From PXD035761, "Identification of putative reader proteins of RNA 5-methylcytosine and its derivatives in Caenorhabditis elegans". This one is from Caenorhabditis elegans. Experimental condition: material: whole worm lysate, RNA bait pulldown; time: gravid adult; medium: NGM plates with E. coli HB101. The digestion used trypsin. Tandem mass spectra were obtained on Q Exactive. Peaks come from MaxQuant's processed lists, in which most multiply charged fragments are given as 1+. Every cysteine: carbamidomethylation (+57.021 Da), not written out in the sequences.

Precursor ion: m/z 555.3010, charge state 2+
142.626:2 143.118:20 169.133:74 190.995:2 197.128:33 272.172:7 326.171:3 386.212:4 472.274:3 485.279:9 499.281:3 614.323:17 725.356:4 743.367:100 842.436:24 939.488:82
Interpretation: GIPVEEVNPR
ID confidence: 0.99
Mods: none; Molecular formula: C48H80N14O16; Precursor mass error: -0.2 ppm; Matched intensity: 97%; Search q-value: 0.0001; Source protein: Sodium/potassium-transporting ATPase subunit alpha (eat-6, Q27461); Protein positions: 622-631; Observed mass: 1108.587 Da
Assignments: 272.17 -> y2, 386.21 -> y3, 485.28 -> y4, 614.32 -> y5, 743.37 -> y6, 842.44 -> y7, 939.49 -> y8, 725.36 -> y6-H2O, 143.12 -> a2, 169.13 -> PV-CO internal, 197.13 -> PV internal, 326.17 -> PVE internal